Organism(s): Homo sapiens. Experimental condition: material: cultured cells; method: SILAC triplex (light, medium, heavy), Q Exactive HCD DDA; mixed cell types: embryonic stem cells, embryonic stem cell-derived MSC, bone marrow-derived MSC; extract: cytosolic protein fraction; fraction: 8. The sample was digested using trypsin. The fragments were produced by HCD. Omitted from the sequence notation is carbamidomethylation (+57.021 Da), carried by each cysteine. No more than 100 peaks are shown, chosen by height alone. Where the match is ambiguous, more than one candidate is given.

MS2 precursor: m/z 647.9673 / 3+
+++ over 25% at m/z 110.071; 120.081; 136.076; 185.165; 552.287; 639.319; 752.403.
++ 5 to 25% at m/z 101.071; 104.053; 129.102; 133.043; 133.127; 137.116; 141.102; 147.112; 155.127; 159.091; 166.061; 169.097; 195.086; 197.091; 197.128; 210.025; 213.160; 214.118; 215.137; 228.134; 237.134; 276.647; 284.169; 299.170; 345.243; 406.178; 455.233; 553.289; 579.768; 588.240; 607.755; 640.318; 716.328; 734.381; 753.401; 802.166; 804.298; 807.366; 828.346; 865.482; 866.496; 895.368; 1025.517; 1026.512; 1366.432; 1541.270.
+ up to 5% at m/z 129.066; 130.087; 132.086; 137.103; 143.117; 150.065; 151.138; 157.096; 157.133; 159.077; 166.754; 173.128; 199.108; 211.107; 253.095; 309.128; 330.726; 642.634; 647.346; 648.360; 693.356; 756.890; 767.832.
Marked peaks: 147.112 y1, 284.169 y2, 455.233 y5, 552.287 y6, 276.647 y6^2, 639.319 y7, 752.403 y8, 865.482 y9, 1025.517 y10, 214.118 b2, 804.298 b8, 129.102 y1-H2O, 130.087 y1-NH3, 197.091 b2-NH3, 195.086 int(GH), 228.134 int(NL), 309.128 int(GGGH), 110.071 H immonium, 133.043 C(cam) immonium, 553.289 y6+i, 640.318 y7+i, 753.401 y8+i, 1026.512 y10+i
Likeliest peptide: VNN[Deamidated]GGCSNLCLLSPGGGHK
Confidence in the match: strong, 90%
Alternatives: VNNGGCSN[Deamidated]LCLLSPGGGHK (very weak, 5%)
Too few site-determining ions to place the modification firmly.
Explained intensity: 54%; Protein: Prolow-density lipoprotein receptor-related protein 1 (LRP1, Q07954); Position in protein: 3296-3314; Species: Homo sapiens; Observed mass: 1940.880 Da; Residues whose order the peaks leave open: V1-N2, N3-N8